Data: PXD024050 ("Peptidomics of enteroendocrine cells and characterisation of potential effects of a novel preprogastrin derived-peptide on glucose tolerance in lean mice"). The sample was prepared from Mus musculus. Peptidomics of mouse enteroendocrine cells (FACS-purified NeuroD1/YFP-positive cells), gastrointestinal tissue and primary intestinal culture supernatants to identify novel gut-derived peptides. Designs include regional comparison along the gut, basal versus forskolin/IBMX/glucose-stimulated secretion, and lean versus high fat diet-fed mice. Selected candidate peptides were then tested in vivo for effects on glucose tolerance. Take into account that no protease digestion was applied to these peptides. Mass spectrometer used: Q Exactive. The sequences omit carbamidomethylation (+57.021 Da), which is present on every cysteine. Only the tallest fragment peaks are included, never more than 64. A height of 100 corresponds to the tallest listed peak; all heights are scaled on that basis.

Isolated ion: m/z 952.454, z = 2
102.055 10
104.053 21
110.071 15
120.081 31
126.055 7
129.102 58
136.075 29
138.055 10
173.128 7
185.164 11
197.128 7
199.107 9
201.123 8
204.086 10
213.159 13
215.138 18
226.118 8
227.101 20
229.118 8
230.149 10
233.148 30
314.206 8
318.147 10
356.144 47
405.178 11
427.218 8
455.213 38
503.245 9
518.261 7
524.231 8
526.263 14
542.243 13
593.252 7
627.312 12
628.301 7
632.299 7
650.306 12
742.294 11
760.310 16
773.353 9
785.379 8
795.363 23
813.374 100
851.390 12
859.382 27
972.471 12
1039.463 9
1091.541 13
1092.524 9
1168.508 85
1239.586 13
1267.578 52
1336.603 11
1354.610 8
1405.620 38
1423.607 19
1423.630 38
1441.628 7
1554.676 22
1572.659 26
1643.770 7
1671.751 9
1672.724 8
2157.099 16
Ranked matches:
* GETKSFYPEEVSSMVLT (prob. 99%)
Modifications: none; Formula: C84H130N18O30S; Theoretical neutral mass: 1902.8921 Da; Matched intensity: 70%; Protein match: Heat shock cognate 71 kDa protein (Hspa8, P63017); Stretches of unproven order: G1-S5, P8-E9, L16-T17
Identified fragments: y(1)-18 at 102.055, immonium M at 104.053, immonium F at 120.081, immonium Y at 136.075, internal VL-28 at 185.164, internal PE-28 at 199.107, internal EV-28 at 201.123, internal VL at 213.159, y(2)-18 at 215.138, internal PE at 227.101, internal EV at 229.118, internal TK at 230.149, y(2) at 233.148, y(3)-18 at 314.206, internal SMV at 318.147, internal PEE at 356.144, internal VSSM at 405.178, internal PEEV at 455.213, b(5) at 503.245, internal KSFY at 526.263, internal PEEVS at 542.243, b(6)-18 at 632.299, b(6) at 650.306, a(7) at 785.379, b(7)-18 at 795.363, b(7) at 813.374, b(9) at 1039.463, y(10) at 1091.541, b(10) at 1168.508, a(11) at 1239.586, b(11) at 1267.578, b(12)-18 at 1336.603, b(12) at 1354.610, b(13)-18 at 1423.630, b(13) at 1441.628, b(14)-18 at 1554.676, b(14) at 1572.659, b(15) at 1671.751